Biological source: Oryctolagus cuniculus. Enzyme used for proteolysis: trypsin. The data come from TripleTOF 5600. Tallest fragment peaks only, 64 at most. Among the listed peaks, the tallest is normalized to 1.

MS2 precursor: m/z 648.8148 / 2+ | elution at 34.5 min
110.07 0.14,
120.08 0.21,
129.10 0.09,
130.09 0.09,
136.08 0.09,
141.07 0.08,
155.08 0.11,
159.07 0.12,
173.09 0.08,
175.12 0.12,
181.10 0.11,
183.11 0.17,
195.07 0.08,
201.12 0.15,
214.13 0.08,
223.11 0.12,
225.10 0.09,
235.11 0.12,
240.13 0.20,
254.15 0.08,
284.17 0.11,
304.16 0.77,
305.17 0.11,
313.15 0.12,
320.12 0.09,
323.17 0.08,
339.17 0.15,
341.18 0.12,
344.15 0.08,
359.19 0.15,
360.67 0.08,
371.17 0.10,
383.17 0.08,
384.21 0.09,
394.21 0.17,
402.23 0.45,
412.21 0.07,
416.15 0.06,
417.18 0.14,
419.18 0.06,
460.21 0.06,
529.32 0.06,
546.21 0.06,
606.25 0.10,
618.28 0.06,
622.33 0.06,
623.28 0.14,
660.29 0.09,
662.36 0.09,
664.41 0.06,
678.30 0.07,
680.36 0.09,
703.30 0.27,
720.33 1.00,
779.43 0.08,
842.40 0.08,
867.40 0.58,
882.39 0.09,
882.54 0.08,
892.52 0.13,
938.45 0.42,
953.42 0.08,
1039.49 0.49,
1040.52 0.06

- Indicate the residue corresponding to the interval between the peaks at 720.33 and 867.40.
  The residue matching the gap of 147.07 is phenylalanine (F), residue mass 147.07.

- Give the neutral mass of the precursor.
  Take the m/z, subtract 1.00728, multiply what remains by 2, and you get 1295.615 Da.

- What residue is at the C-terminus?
  Arginine (R).

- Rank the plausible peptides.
  GTVTAFPGFDER
Assignment confidence: confident, 99%
Runners-up: -

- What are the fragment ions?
    175.12 y1
  304.16 y2
  623.28 y5
  720.33 y6
  360.67 y6(2+)
  867.40 y7
  938.45 y8
  1039.49 y9
  159.07 b2
  359.19 b4
  606.25 y5-NH3
  703.30 y6-NH3
  141.07 b2-H2O
  240.13 b3-H2O
  341.18 b4-H2O
  412.21 b5-H2O
  155.08 int(PG)
  173.09 int(TA)
  183.11 int(TV-H2O)
  201.12 int(TV)
  320.12 int(GFD)
  120.08 imm. F

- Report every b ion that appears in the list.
  b2 and b4.

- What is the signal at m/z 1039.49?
  m/z 1039.49 = y9; the last 9 residues (TAFPGFDER), charge 1+.

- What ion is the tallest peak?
  The peak at m/z 720.33 is assigned to y6, which represents the last 6 residues (PGFDER), charge 1+.

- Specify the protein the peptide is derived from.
  Annexin (ANXA5, G1TED6), residues 7 to 18.